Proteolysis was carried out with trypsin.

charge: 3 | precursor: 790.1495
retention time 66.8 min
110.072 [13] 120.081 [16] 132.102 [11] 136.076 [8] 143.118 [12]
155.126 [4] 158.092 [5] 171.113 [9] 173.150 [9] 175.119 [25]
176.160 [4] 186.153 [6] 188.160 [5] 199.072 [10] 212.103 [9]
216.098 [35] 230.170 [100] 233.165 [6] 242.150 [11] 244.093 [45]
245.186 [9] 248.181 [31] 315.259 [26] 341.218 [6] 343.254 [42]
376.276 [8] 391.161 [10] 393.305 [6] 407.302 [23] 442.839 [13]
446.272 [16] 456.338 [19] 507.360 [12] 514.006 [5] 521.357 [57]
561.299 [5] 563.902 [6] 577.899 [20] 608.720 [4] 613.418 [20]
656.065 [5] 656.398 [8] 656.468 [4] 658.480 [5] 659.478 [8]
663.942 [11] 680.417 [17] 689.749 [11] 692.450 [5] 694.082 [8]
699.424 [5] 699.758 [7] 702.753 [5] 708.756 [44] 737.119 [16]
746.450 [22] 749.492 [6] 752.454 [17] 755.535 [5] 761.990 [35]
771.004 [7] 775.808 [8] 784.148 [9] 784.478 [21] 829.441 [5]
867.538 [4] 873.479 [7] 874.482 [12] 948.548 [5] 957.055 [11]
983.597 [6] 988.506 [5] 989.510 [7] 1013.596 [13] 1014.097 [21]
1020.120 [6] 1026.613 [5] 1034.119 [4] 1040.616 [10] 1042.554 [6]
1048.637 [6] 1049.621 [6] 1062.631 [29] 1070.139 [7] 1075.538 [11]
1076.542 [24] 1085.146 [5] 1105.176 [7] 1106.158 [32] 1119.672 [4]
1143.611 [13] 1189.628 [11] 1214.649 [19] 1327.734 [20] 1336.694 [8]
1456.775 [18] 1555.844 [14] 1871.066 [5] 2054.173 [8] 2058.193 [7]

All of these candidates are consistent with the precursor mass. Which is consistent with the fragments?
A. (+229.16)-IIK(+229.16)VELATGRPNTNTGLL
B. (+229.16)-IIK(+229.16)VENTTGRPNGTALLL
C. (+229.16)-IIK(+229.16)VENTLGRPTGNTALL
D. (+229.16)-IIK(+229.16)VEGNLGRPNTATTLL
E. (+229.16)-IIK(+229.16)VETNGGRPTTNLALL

Option A.

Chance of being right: 99%
Annotation:
- 132.102: y1
- 230.170: tag ion
- 245.186: y2
- 315.259: a1
- 343.254: b1
- 407.302: b3++
- 456.338: b2
- 521.357: b5++
- 577.899: b6++
- 613.418: b7++
- 663.942: b8++
- 692.450: b9++
- 761.990: b10-NH3++
- 784.148: parent-H2O+++
- 784.478: parent-NH3+++
- 829.441: y8
- 867.538: b12-NH3++
- 948.548: y16-NH3++
- 957.055: y16++
- 983.597: b14++
- 1013.596: y17++
- 1014.097: y17++ M+1
- 1034.119: b15++
- 1042.554: y10
- 1062.631: b16++
- 1143.611: y11
- 1214.649: y12
- 1327.734: y13
- 1456.775: y14
- 1555.844: y15